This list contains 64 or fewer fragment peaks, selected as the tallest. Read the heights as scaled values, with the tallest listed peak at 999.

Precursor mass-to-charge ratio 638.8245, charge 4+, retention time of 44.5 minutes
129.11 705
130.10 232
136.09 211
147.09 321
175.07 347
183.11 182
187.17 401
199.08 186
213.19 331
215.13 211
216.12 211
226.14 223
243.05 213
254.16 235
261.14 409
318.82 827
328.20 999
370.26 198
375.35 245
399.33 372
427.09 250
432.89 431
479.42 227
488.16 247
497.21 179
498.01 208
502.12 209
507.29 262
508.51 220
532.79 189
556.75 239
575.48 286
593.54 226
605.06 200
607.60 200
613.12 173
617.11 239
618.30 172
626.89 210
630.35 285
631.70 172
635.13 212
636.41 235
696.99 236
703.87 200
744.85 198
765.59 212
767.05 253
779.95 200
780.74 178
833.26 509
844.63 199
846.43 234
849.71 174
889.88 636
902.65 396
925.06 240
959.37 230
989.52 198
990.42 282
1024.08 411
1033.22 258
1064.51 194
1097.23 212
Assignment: K(+14.02)VQHELDEAEERADIAESQVNK (confidence 0.70)
Precursor neutral mass: 2551.269 Da
Annotation: {"147.09": "y1", "261.14": "y2", "744.85": "y13^2+", "902.65": "y16^2+", "370.26": "b3", "507.29": "b4", "254.16": "b4^2+", "636.41": "b5", "318.82": "b5^2+", "375.35": "b6^2+", "432.89": "b7^2+", "1064.51": "b9", "532.79": "b9^2+", "833.26": "b14^2+", "889.88": "b15^2+", "925.06": "b16^2+", "989.52": "b17^2+", "1033.22": "b18^2+", "1097.23": "b19^2+", "129.11": "y1-18", "846.43": "b7-18", "497.21": "b8^2+ or y13^3+"}

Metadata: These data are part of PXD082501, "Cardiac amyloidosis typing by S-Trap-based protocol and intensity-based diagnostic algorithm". Species of origin: Homo sapiens. Sample conditions: material: endomyocardial biopsy, amyloid-rich microdissected area; clinical group: cardiac amyloidosis; extract: S-Trap tryptic digest. Enzymatic digestion was performed using trypsin. The instrument was Orbitrap Fusion, and the fragmentation method was HCD. Low-resolution MS/MS; allow 0.5 m/z on fragment masses.